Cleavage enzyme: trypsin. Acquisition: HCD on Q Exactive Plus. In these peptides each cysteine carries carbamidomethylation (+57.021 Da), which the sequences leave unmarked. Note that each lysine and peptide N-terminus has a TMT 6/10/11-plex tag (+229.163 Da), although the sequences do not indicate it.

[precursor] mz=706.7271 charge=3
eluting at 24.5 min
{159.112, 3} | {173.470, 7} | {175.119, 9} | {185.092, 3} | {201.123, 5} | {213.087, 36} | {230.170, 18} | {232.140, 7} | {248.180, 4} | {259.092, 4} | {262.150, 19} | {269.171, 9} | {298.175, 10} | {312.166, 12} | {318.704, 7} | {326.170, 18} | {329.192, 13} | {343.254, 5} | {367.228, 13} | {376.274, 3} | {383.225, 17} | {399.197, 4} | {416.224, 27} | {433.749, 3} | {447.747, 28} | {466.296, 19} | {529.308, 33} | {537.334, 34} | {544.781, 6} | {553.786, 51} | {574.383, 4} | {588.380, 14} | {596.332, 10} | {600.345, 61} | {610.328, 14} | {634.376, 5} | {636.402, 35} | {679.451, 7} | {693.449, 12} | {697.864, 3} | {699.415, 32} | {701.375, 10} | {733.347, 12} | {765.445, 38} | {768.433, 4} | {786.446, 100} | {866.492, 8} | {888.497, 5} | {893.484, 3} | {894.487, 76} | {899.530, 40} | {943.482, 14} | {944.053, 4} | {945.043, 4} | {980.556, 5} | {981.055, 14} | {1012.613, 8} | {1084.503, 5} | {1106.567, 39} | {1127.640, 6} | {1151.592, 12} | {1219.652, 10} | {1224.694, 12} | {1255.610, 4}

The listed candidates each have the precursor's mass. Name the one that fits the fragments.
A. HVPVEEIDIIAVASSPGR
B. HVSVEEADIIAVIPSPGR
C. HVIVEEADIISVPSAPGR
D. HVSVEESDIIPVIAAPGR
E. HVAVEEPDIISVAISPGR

Answer: E
Matched b and y ions by option: 6 for A, 6 for B, 5 for C, 5 for D and 26 for E.

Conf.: 0.99
Assigned peaks: 175.119 is y(1), 185.092 is int. SP, 201.123 is int. IS, 213.087 is int. PD, 230.170 is whole tag, 232.140 is y(2), 259.092 is int. EE, 269.171 is b(3)(2+), 298.175 is int. ISP, 312.166 is y(3)-NH3, 318.704 is b(4)(2+), 326.170 is int. PDI, 329.192 is y(3), 367.228 is b(1), 383.225 is b(5)(2+), 399.197 is y(4)-NH3, 416.224 is y(4), 447.747 is b(6)(2+), 466.296 is b(2), 529.308 is y(5), 537.334 is b(3), 544.781 is b(8)-H2O(2+), 553.786 is b(8)(2+), 600.345 is y(6), 610.328 is b(9)(2+), 636.402 is b(4), 699.415 is y(7), 701.375 is b(11)-H2O(2+), 765.445 is b(5), 768.433 is y(8)-H2O, 786.446 is y(8), 866.492 is a(6), 894.487 is b(6), 899.530 is y(9), 1012.613 is y(10), 1106.567 is b(8), 1127.640 is y(11), 1219.652 is b(9), 1224.694 is y(12)